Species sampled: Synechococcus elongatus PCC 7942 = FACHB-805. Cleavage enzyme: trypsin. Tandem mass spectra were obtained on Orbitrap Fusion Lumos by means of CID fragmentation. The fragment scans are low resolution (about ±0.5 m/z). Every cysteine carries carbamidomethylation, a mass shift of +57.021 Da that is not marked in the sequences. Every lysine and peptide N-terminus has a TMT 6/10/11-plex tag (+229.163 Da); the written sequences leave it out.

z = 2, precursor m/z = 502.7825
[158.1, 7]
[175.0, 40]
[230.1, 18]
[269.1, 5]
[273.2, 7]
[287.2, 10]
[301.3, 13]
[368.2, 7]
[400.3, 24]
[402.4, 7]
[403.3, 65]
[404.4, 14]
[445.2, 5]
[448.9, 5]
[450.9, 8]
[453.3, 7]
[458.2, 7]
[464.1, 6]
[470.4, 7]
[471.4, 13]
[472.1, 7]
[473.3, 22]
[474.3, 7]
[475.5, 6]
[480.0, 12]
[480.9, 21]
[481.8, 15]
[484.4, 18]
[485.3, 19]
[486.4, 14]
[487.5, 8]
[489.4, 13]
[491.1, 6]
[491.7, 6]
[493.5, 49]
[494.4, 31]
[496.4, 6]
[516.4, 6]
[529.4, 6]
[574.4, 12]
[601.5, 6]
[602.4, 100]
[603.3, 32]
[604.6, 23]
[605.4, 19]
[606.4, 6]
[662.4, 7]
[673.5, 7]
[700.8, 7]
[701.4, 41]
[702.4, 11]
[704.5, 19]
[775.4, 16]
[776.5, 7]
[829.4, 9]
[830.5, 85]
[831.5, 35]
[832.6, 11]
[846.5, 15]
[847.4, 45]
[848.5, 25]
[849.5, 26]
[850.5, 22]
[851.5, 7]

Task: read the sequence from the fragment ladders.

A precursor at m/z 502.7825 with charge 2+ means a neutral mass of 1003.550 Da.

Beginning at water plus a proton (19.018), read the y ions from the C-terminus:
y1 175.0: +156.0 = R
y3 403.3: +228.3 = a gap consistent with D + L/I, or E + V, or M + P, or N + N
y5 603.3: +200.0 = a gap consistent with A + E, or L/I + S, or T + V
y6 704.5: +101.2 = T
How far from the last y ion to MH+? 300.1 = A with the terminal +229.16

b series | from N-terminus | start H+ (1.007):
b1 301.3: +300.3 = A with the terminal +229.16
b2 402.4: +101.1 = T
b3 473.3: +70.9 = A
b4 602.4: +129.1 = E
b5 701.4: +99.0 = V
b6 830.5: +129.1 = E
Remainder from the last b ion to MH+ minus water: 156.0 = R

The spectrum is assigned to ATAEVER, calculated mass 1003.550 Da.

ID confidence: firm
Explained peaks: 175.0 = y1, 403.3 = y3, 603.3 = y5, 704.5 = y6, 301.3 = b1, 402.4 = b2, 473.3 = b3, 602.4 = b4, 701.4 = b5, 830.5 = b6, 158.1 = y1-NH3, 287.2 = y2-NH3, 273.2 = a1, 574.4 = a4, 493.5 = p-H2O++, 404.4 = y3 M+1, 474.3 = b3 M+1, 702.4 = b5 M+1, 831.5 = b6 M+1